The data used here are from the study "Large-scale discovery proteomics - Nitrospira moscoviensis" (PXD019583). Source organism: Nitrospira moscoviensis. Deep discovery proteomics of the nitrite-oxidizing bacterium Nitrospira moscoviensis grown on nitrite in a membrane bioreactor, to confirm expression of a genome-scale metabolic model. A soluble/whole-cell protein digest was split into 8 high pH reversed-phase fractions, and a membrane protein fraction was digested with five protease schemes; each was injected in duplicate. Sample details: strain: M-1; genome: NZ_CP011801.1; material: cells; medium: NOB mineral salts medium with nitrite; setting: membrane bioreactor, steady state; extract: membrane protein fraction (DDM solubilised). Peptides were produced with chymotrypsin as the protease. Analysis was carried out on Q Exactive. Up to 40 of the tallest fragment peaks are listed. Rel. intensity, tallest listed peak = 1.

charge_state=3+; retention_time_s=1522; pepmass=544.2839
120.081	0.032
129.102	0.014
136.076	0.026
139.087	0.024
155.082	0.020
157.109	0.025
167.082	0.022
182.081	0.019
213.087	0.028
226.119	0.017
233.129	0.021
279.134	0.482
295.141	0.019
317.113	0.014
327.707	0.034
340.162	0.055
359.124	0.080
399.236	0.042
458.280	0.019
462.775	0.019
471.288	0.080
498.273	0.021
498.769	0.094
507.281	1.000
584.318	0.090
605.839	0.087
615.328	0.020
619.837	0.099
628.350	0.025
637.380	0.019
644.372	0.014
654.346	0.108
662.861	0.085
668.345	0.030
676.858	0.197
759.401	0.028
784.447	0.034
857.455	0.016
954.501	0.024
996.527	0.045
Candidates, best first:
  RIEVRFPDPGANPY: 0.99
Mods: none
Elemental formula: C74H111N21O21
Monoisotopic mass: 1629.8263 Da
Mass error: +2.2 ppm
Cleavages seen: 7 of 13
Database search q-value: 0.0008
Protein: Glutamine synthetase (glnA, A0A0K2G9R8)
Location: 355-368
Organism: Nitrospira moscoviensis
What each peak is: y1 182.081; y2 279.134; b3 399.236; b5^2+ 327.707; b8^2+ 507.281; b10^2+ 584.318; b11^2+ 619.837; b12^2+ 676.858; b5-17 637.380; b6-17 784.447; b8-17 996.527; b8-18^2+ 498.273; b8-17^2+ 498.769; b12-17^2+ 668.345; int. PG 155.082; int. PD 213.087; int. PGA 226.119; int. PGAN 340.162; imm F 120.081; imm Y 136.076